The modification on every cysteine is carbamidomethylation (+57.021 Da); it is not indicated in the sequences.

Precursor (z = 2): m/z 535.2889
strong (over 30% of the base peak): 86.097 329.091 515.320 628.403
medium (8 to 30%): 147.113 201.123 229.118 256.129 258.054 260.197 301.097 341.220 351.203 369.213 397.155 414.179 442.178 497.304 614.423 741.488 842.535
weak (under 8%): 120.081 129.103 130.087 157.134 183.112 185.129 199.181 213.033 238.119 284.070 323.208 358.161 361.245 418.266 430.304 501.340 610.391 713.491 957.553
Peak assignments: y_1+ +K 147.113 | y_2+ +I 260.197 | y_3+ +T 361.245 | y_4+ +G 418.266 | y_5+ +P 515.320 | y_6+ +L 628.403 | y_7+ +L 741.488 | b_2+ +CN(-nh3) 258.054 | b_3+ +A 329.091 | b_4+ +L 442.178 | y_1-H2O+ 129.103 | y_1-NH3+ 130.087 | y_5-H2O+ 497.304 | y_6-H2O+ 610.391 | a_3+ 301.097 | a_4+ 414.179 | internal AL-CO 157.134 | internal AL 185.129 | internal PGT-H2O 238.119 | internal PGT 256.129 | internal LPGT 369.213 | L/I immonium 86.097
Candidate sequences: {"CN(-nh3)ALLPGTIK": "fair, 75%", "none of these": "speculative, 25%"}
Neutral mass: 1068.563 Da

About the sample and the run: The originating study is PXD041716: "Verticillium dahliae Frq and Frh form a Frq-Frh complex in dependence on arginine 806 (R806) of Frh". Derived from Verticillium dahliae JR2. Proteins were digested with trypsin. Measured on Q Exactive HF. Processing: isotope clusters collapsed and converted to charge 1; other peaks left as measured.